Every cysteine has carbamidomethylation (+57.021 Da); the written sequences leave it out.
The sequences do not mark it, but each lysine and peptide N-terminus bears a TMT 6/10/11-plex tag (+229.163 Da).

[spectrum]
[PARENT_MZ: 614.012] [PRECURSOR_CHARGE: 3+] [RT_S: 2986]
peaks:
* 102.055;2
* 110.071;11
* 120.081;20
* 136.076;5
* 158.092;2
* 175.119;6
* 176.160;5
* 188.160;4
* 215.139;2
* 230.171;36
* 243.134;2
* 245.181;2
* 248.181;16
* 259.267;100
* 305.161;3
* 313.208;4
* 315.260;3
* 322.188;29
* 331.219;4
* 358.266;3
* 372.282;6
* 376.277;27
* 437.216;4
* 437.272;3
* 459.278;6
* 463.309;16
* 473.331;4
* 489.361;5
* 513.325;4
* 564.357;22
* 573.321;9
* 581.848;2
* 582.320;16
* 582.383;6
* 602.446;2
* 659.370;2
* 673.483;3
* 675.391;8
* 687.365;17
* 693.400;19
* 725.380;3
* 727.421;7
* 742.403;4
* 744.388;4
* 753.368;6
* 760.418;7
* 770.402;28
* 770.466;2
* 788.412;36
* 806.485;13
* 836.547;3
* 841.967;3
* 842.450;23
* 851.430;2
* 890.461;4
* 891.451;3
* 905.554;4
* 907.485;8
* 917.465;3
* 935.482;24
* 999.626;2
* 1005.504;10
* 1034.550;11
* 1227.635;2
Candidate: TQNNTFVIETSK (confident, 99%)
PTMs: only the fixed ones
Chemical formula: C75[13C]8H136N18[15N]2O26
Calculated monoisotopic mass: 1839.0144 Da
Intensity explained: 51%
Cleavages seen: 11 of 11
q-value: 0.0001
Protein: Bacilliredoxin reductase Bdr (bdr, P50736)
Observed mass: 1839.014 Da
Stretches of unproven order: none
Matched peaks: 102.055 -> Imm-E; 120.081 -> Imm-F; 215.139 -> int IE-CO; 230.171 -> cleaved tag; 243.134 -> int IE; 331.219 -> b1; 358.266 -> y1-H2O; 376.277 -> y1; 459.278 -> b2; 463.309 -> y2; 564.357 -> y3; 573.321 -> b3; 659.370 -> a4; 675.391 -> y4-H2O; 687.365 -> b4; 693.400 -> y4; 760.418 -> a5; 770.402 -> b5-H2O; 788.412 -> b5; 806.485 -> y5; 905.554 -> y6; 907.485 -> a6; 917.465 -> b6-H2O; 935.482 -> b6; 1034.550 -> b7

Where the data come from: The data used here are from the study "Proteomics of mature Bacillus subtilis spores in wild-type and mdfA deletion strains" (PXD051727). The sample originates from Bacillus subtilis PY79. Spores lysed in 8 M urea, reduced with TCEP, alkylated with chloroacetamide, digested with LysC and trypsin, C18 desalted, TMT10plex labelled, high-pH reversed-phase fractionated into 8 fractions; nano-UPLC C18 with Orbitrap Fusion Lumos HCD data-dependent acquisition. Experimental condition: strain: PY79; material: mature spores; extract: high pH reversed-phase peptide fraction; fraction: 4. Digestion enzyme: trypsin.